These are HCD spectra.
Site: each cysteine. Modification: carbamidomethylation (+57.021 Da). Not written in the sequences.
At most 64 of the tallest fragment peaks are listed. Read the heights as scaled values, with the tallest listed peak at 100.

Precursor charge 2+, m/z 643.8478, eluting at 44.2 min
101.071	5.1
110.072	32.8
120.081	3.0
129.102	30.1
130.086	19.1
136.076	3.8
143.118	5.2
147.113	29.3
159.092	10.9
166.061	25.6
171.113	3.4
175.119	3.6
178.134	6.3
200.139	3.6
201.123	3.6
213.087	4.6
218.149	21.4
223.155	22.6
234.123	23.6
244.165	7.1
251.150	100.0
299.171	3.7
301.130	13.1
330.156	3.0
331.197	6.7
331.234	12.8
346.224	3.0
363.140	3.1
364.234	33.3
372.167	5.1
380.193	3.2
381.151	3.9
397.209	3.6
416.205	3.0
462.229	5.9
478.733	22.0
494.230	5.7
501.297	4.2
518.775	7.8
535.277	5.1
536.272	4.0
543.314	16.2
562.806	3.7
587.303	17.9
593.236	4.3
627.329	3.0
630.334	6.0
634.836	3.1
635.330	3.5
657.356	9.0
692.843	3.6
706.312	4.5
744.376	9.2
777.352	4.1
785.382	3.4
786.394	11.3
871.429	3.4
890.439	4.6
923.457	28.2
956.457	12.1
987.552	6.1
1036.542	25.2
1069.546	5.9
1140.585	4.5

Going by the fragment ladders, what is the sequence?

The precursor's neutral mass is 1285.681 Da, given m/z 643.8478 and charge 2+.

From the C-terminus, the y series, with water plus one proton (19.018) as its origin:
y1 147.113: +128.095 = K
y2 218.149: +71.036 = A
y3 331.234: +113.085 = L/I
y5 543.314: +212.080 = a gap consistent with D + P
y6 657.356: +114.042 = N
y7 786.394: +129.038 = E
y8 923.457: +137.063 = H
y9 1036.542: +113.085 = L/I
Step from the final y ion to the whole peptide (MH+): 250.15 = a gap consistent with H + L/I

Reading from the N-terminal end, the b series starts at a proton (1.007):
b2 251.150: +250.143 = a gap consistent with H + L/I
b3 364.234: +113.084 = L/I
b4 501.297: +137.063 = H
b5 630.334: +129.037 = E
b6 744.376: +114.042 = N
b8 956.457: +212.081 = a gap consistent with D + P
b9 1069.546: +113.089 = L/I
b10 1140.585: +71.039 = A
What remains between the final b ion and the whole peptide (MH+, less water)? 128.09 = K

Combined: <gap 250.143>LHEN<gap 212.081>LAK. These steps give only the mass of each gap. Mass does not tell L from I, so L stands for either.

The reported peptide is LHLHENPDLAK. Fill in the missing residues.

250.143 Da is LH, whose residues add up to 250.143.
212.081 Da is PD, whose residues add up to 212.080.
Whole peptide: calculated 1285.678 Da, measured 1285.681.

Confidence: firm
Assignments:
y(1)+ +K: 147.113
y(2)+ +A: 218.149
y(3)+ +L: 331.234
y(5)+ +PD: 543.314
y(6)+ +N: 657.356
y(7)+ +E: 786.394
y(8)+ +H: 923.457
y(8)++: 462.229
y(9)+ +L: 1036.542
y(9)++: 518.775
y(10)++ +H: 587.303
b(2)+ +LH: 251.150
b(3)+ +L: 364.234
b(4)+ +H: 501.297
b(5)+ +E: 630.334
b(6)+ +N: 744.376
b(8)+ +PD: 956.457
b(8)++: 478.733
b(9)+ +L: 1069.546
b(9)++: 535.277
b(10)+ +A: 1140.585
y(1)-H2O+: 129.102
y(1)-NH3+: 130.086
y(2)-H2O+: 200.139
y(2)-NH3+: 201.123
b(3)-H2O+: 346.224
a(2)+: 223.155
p-H2O++: 634.836
p-NH3++: 635.330
internal PD: 213.087
internal HEN-H2O: 363.140
internal LHE: 380.193
internal HEN: 381.151
internal PDLA: 397.209
immonium H: 110.072